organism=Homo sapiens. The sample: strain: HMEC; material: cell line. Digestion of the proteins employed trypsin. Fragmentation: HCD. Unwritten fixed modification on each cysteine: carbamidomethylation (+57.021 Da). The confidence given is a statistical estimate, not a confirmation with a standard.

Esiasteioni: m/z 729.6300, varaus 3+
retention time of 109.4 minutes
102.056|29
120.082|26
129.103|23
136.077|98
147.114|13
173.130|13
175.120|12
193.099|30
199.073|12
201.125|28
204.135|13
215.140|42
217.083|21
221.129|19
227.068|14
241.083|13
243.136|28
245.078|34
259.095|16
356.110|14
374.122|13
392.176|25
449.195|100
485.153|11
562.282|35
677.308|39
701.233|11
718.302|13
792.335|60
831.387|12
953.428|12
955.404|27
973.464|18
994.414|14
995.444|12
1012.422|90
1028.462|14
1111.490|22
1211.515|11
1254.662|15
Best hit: EDEEESLN[+0.9840]EVGYDDIGGCR
Estimated confidence: 0.98
Chemical formula: C87H131N23O41S | Theoretical neutral mass: 2185.8594 Da | Precursor mass error: +4.0 ppm | Source protein: Transitional endoplasmic reticulum ATPase (VCP, P55072) | Residues: 192-210 | Taxon: Homo sapiens | Order taken from the database: E1-D2, E4-E9, G17-C18
Annotated peaks:
- 102.056: a1
- 136.077: immonium Y
- 173.130: int SL-28
- 175.120: y1
- 201.125: int SL
- 217.083: a2
- 227.068: b2-18
- 241.083: int EE-18
- 245.078: b2
- 259.095: int EE
- 356.110: b3-18
- 374.122: b3
- 392.176: y3
- 449.195: y4
- 485.153: b4-18
- 562.282: y5
- 677.308: y6
- 701.233: b6-18
- 792.335: y7
- 955.404: y8
- 994.414: y9-18
- 1012.422: y9
- 1111.490: y10